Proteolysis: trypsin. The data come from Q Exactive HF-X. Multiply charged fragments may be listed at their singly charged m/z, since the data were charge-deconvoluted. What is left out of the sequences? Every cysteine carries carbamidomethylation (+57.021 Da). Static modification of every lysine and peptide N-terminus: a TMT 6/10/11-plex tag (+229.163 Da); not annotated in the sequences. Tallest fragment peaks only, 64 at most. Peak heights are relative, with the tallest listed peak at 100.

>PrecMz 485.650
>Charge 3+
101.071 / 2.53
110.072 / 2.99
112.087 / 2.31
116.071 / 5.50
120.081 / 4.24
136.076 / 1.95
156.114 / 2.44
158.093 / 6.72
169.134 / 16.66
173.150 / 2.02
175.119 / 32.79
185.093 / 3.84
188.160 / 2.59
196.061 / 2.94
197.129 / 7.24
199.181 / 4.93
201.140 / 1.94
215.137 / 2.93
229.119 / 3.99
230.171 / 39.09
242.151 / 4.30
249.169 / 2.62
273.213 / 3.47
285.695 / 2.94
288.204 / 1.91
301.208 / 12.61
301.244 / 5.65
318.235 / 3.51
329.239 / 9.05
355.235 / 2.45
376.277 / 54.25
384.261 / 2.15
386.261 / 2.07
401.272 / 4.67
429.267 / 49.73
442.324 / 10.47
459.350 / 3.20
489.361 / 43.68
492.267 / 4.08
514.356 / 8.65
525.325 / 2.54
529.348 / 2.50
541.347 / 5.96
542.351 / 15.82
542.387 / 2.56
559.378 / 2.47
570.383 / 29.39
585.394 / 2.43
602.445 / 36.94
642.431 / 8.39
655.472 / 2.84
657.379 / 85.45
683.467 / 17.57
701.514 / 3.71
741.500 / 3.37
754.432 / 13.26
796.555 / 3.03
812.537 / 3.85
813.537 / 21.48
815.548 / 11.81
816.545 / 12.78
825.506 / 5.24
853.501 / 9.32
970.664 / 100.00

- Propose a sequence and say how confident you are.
  1. AQIDPVLLK [high, 99%]

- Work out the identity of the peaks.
  * 101.071 = immonium Q
* 169.134 = internal-PV-CO
* 197.129 = internal-PV
* 229.119 = internal-ID
* 230.171 = whole tag
* 242.151 = internal-QI
* 273.213 = a1+
* 301.208 = b1+
* 376.277 = y1+
* 401.272 = a2+
* 429.267 = b2+
* 489.361 = y2+
* 514.356 = a3+
* 525.325 = b3-NH3+
* 542.351 = b3+
* 602.445 = y3+
* 657.379 = b4+
* 701.514 = y4+
* 754.432 = b5+
* 825.506 = a6+
* 853.501 = b6+

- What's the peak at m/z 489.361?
  The ion at m/z 489.361 is y2+, corresponding to the last 2 residues (LK), charge 1+.

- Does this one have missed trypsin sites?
  No missed cleavages.

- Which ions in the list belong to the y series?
  y1, y2, y3 and y4.